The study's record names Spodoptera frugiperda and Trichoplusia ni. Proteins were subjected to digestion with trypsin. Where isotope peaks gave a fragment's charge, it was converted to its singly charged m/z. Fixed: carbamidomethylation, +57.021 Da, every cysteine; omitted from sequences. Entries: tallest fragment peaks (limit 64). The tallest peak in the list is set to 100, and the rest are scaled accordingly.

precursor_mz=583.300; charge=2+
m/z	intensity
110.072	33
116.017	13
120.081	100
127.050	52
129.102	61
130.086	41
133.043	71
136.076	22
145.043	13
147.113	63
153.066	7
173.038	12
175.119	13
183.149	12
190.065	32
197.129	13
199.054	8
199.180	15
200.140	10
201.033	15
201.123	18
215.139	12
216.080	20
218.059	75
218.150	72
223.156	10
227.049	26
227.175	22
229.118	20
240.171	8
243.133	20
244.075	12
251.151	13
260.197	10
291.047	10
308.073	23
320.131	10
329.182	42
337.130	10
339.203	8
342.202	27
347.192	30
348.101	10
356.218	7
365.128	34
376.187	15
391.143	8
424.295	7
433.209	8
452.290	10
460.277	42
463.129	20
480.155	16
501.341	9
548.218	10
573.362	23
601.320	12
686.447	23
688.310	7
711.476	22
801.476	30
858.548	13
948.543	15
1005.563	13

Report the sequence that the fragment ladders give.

For precursor m/z 583.300 and charge 2+: neutral mass 1164.585 Da.

The y-ion series, read from the C-terminus, with a start of 19.018 (water plus a proton):
y1 147.113: +128.095 = K
y2 218.150: +71.037 = A
y3 347.192: +129.042 = E
y4 460.277: +113.085 = L/I
y5 573.362: +113.085 = L/I
y6 686.447: +113.085 = L/I
y7 801.476: +115.029 = D
y8 948.543: +147.067 = F
y9 1005.563: +57.020 = G
Taking the last y ion from MH+ leaves 160.03 = C(+57.02)

The b-ion series, read from the N-terminus, with a start of 1.007 (one proton):
b2 218.059: +217.052 = maybe C(+57.02) + G; order not shown
b3 365.128: +147.069 = F
b4 480.155: +115.027 = D

Peptide match CGFDLLLEAK; calc. mass 1164.585 Da. The steps do not tell L from I, so the letters chosen there are not shown by the ladders.

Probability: 99%
Ions assigned:
ion	m/z
F immonium	120.081
b2	218.059
y2	218.150
a1	133.043
y1	147.113
y1-H2O	129.102
y4	460.277
y3-H2O	329.182
y1-NH3	130.086
b3	365.128
a2	190.065
y7	801.476
y3	347.192
DLL internal	342.202
y6	686.447
y5	573.362
LL internal	227.175
DL internal	229.118
LE internal	243.133
y2-NH3	201.123
b4	480.155
LL-CO internal	199.180
FDL internal	376.187
y8	948.543
y9	1005.563
LE-CO internal	215.139
y2-H2O	200.140
a3	337.130
GFDL internal	433.209
LLE internal	356.218
b6-H2O	688.310